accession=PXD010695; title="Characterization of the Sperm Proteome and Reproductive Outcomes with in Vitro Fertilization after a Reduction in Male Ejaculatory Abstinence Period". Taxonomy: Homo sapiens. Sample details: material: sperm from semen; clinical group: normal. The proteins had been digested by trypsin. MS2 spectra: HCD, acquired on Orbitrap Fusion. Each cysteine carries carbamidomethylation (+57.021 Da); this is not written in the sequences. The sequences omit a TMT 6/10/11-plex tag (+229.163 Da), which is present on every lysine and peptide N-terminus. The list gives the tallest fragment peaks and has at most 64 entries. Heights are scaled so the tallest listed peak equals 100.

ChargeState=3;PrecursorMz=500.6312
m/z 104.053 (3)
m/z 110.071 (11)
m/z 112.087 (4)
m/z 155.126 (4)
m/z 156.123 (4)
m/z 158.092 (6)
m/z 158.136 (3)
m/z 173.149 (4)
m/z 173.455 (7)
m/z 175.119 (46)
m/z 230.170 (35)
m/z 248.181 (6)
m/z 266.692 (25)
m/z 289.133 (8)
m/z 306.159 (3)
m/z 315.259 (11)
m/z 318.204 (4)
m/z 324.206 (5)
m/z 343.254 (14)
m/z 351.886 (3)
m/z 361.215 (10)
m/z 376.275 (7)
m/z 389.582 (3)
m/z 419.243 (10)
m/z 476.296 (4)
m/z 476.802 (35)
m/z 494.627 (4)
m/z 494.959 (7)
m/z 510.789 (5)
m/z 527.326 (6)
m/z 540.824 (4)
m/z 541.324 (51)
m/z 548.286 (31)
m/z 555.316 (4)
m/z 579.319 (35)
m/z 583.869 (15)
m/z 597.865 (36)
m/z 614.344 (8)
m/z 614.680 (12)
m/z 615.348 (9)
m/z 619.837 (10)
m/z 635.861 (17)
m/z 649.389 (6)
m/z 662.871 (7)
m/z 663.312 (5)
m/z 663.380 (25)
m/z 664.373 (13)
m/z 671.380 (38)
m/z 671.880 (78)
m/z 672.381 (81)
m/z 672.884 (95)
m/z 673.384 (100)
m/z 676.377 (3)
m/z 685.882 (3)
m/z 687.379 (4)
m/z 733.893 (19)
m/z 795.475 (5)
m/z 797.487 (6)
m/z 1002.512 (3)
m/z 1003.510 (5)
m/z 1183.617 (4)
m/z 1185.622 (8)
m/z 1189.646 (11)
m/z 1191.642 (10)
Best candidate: IHKDEIMR
Match confidence: 99%
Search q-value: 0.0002
Protein: Dynein regulatory complex subunit 3 (DRC3, Q9H069)
Protein's organism: Homo sapiens
Precursor neutral mass: 1498.872 Da
Order not shown by the fragments: none
Assigned peaks:
imm. M	104.053
imm. H	110.071
imm. R-NH3	112.087
y1-NH3	158.092
y1	175.119
cleaved tag	230.170
y2-NH3	289.133
y2	306.159
a1	315.259
b1	343.254
y3	419.243
b4++	476.802
parent-H2O+++	494.627
parent-NH3+++	494.959
y6++	510.789
b5++	541.324
y4	548.286
y7++	579.319
b6++	597.865
y5	663.312
b7++	663.380